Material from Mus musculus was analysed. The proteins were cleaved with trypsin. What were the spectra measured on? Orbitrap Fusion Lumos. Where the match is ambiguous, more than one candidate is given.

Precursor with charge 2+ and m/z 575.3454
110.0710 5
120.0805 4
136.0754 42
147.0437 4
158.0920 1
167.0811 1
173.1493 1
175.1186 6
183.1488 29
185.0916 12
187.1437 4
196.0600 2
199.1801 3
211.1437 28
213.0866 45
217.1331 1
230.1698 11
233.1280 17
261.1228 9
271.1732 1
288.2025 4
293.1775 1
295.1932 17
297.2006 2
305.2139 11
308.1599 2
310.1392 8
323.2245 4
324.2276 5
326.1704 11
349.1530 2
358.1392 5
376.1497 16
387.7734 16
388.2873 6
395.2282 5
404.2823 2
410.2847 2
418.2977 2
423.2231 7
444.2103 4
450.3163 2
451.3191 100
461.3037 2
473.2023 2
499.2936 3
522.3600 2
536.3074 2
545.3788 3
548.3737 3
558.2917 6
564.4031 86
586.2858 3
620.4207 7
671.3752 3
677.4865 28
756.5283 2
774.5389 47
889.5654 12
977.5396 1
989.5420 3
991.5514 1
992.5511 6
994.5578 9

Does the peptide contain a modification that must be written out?
Yes, record a TMTpro tag on K7.

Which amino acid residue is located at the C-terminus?
The residue is lysine (K).

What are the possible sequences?
1. YPDPLIK(+304.21) | good, 95%

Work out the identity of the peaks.
imm Y at 136.08; int PL-CO at 183.15; int PD-CO at 185.09; int PL at 211.14; int PD at 213.09; a2+ at 233.13; b2+ at 261.12; cleaved tag at 305.21; int PDP at 310.14; int PLI at 324.23; int DPL at 326.17; b3-H2O+ at 358.14; b3+ at 376.15; y4++ at 387.77; int PDPL at 423.22; y1+ at 451.32; b4+ at 473.20; int PDPLI at 536.31; a5+ at 558.29; y2+ at 564.40; b5+ at 586.29; y3+ at 677.49; y4-H2O+ at 756.53; y4+ at 774.54; y5+ at 889.57

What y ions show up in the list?
y1, y2, y3, y4 and y5.